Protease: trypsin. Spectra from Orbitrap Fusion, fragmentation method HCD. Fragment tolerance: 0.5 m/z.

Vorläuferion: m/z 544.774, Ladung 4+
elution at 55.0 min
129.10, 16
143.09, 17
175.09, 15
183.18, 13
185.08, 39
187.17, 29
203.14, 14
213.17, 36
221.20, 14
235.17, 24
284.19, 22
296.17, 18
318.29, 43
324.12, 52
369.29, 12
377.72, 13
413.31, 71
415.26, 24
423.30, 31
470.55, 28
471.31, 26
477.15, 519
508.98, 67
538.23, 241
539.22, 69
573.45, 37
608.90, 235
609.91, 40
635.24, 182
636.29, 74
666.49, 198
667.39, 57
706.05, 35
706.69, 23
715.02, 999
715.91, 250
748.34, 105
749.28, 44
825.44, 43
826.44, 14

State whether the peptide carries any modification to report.
Nope.

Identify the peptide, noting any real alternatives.
HWVDPLPDAEGRQIAANMR
Confidence: high
Other candidates: none

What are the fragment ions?
175.09 (y1+), 318.29 (b5++), 324.12 (b2+), 477.15 (y13+++), 538.23 (b4+), 539.22 (b4+ M+1), 573.45 (y10++), 608.90 (y11++), 635.24 (b5+), 636.29 (b5+ M+1), 666.49 (y12++), 715.02 (y13++), 748.34 (b6+), 749.28 (b6+ M+1)